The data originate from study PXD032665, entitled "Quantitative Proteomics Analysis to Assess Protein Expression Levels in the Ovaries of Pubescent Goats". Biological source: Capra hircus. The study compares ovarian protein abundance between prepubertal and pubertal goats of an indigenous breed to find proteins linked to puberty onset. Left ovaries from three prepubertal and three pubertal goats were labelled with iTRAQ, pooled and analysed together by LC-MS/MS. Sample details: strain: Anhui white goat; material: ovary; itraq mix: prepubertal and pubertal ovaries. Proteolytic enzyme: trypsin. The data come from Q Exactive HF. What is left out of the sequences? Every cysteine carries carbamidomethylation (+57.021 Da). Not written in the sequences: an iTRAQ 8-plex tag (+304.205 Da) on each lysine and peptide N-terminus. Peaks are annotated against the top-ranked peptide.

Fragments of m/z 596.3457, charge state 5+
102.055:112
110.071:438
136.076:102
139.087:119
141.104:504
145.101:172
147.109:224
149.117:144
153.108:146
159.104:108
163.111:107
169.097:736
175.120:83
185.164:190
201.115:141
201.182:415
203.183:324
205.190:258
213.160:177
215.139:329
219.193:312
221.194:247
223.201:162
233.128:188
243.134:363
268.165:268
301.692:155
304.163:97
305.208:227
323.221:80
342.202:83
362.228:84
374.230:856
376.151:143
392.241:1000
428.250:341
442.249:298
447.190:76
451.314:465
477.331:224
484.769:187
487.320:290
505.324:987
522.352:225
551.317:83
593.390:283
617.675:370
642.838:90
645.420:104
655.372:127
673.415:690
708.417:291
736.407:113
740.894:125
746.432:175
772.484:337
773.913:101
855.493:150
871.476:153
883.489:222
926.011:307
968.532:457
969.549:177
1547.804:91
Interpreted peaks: 451.314: y(1), 522.352: y(2), 593.390: y(3), 708.417: y(4), 871.476: y(5), 968.532: y(6), 484.769: y(6)++, 926.011: y(11)++, 617.675: y(11)+++, 655.372: y(12)+++, 392.241: b(1), 505.324: b(2), 673.415: b(4), 772.484: b(5), 487.320: b(2)-H2O, 477.331: a(2), 645.420: a(4), 169.097: int(PA), 185.164: int(VL-CO), 213.160: int(VL), 215.139: int(LE-CO), 243.134: int(LE), 268.165: int(PAV), 342.202: int(VLE), 376.151: int(PYD), 746.432: int(PSKE), 883.489: int(PSKEH), 102.055: Imm-E, 110.071: Imm-H, 136.076: Imm-Y, 305.208: whole tag
Candidates:
* SIPAVLEIPSKEHPYDAAK: 0.99
PTMs: only the fixed ones | Chemical formula: C115[13C]21H221N32[15N]3O38 | Theoretical neutral mass: 2976.7052 Da | Precursor mass error: -4.4 ppm | Matched intensity: 60% | Bond coverage: 12 of 18 | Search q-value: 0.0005 | Taxon: Capra hircus | Residues whose order the peaks leave open: P3-A4, L6-E7, P9-H13